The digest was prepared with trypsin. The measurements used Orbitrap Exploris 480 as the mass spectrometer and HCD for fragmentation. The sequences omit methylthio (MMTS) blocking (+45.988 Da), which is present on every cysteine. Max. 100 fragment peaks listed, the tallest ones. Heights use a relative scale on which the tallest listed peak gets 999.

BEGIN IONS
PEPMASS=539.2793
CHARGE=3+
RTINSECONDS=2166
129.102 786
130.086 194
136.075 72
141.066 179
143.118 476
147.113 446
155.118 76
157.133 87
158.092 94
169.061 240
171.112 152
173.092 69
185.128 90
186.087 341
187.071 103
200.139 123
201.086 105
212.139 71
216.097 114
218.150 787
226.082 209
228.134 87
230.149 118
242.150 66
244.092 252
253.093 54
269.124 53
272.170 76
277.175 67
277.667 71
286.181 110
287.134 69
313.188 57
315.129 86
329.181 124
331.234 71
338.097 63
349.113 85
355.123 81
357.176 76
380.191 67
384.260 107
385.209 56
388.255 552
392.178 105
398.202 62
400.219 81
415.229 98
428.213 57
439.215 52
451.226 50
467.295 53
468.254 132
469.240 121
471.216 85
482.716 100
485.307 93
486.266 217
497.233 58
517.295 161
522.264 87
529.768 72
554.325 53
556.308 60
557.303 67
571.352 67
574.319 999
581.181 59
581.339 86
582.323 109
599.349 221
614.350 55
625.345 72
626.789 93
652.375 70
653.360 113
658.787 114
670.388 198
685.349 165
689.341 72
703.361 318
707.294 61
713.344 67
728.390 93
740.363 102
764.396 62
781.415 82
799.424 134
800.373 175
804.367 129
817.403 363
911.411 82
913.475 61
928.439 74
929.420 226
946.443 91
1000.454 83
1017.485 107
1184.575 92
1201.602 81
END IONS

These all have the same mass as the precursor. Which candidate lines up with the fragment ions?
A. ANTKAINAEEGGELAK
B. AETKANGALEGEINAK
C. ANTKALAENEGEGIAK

Option C. b and y ions matched to peaks: 14 for A, 4 for B and 20 for C.

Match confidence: almost certain
Fragment assignments: 129.102 y1-H2O, 130.086 y1-NH3, 143.118 internal GI-CO, 147.113 y1, 157.133 internal AL-CO, 158.092 a2, 169.061 b2-NH3, 171.112 internal GI, 173.092 internal AE-CO, 185.128 internal AL, 186.087 b2, 187.071 internal EG, 200.139 y2-H2O, 201.086 internal AE, 212.139 internal TK-H2O, 216.097 internal NT, 218.150 y2, 226.082 internal EN-H2O, 230.149 internal TK, 242.150 internal GIA, 244.092 internal EN, 269.124 b3-H2O, 287.134 b3, 315.129 internal AEN, 331.234 y3, 357.176 internal GEGI, 384.260 internal KALA, 385.209 internal ALAE, 388.255 y4, 398.202 b4-NH3, 400.219 b8++, 415.229 b4, 428.213 internal LAEN, 468.254 b5-H2O, 469.240 b5-NH3, 486.266 b5, 517.295 y5, 556.308 y6-H2O, 571.352 a6, 574.319 y6, 581.339 b6-H2O, 582.323 b6-NH3, 599.349 b6, 652.375 b7-H2O, 653.360 b7-NH3, 670.388 b7, 685.349 y7-H2O, 703.361 y7, 781.415 b8-H2O, 799.424 b8, 800.373 y8-NH3, 817.403 y8, 913.475 b9, 928.439 y9-H2O, 929.420 y9-NH3, 946.443 y9, 1000.454 y10-NH3, 1017.485 y10, 1184.575 y12-NH3, 1201.602 y12